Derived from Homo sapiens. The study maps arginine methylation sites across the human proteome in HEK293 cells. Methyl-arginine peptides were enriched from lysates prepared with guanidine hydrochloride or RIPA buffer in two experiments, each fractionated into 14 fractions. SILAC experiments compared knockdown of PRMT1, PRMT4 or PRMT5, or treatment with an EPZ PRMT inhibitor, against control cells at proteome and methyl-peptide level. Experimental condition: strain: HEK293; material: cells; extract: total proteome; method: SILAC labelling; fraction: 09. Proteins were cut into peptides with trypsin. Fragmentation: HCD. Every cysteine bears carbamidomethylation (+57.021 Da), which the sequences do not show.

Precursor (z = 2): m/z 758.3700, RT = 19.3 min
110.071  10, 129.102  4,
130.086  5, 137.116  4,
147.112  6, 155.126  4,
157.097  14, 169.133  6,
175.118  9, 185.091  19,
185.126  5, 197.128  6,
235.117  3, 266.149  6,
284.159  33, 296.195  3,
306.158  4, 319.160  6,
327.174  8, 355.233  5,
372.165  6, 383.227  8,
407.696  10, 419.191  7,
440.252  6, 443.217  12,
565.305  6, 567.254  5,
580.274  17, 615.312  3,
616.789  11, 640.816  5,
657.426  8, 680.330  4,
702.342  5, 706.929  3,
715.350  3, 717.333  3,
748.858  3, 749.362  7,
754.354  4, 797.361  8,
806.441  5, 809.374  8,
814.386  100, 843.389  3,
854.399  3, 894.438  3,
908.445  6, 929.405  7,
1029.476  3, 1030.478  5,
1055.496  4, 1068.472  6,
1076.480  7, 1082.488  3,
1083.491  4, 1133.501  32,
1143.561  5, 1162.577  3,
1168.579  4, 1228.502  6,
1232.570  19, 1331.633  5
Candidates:
* SPVVGFDPHHHMR: good, 90%
PTMs: none | Monoisotopic mass: 1514.7201 Da | Mass error: +3.5 ppm | Explained intensity: 72%
Ions assigned:
- 110.071: immonium H
- 157.097: a2
- 169.133: PV-28 internal
- 175.118: y1
- 185.091: b2
- 197.128: PV internal
- 235.117: PH internal
- 266.149: b3-18
- 284.159: b3
- 296.195: PVV internal
- 306.158: y2
- 355.233: a4
- 383.227: b4
- 407.696: y6^2
- 419.191: VGFD internal
- 440.252: b5
- 443.217: y3
- 567.254: y9^2
- 580.274: y4
- 615.312: PVVGFD internal
- 616.789: y10^2
- 702.342: b7
- 717.333: y5
- 749.362: precursor-18^2
- 797.361: y6-17
- 814.386: y6
- 929.405: y7
- 1055.496: b10-18
- 1076.480: y8
- 1133.501: y9
- 1232.570: y10
- 1331.633: y11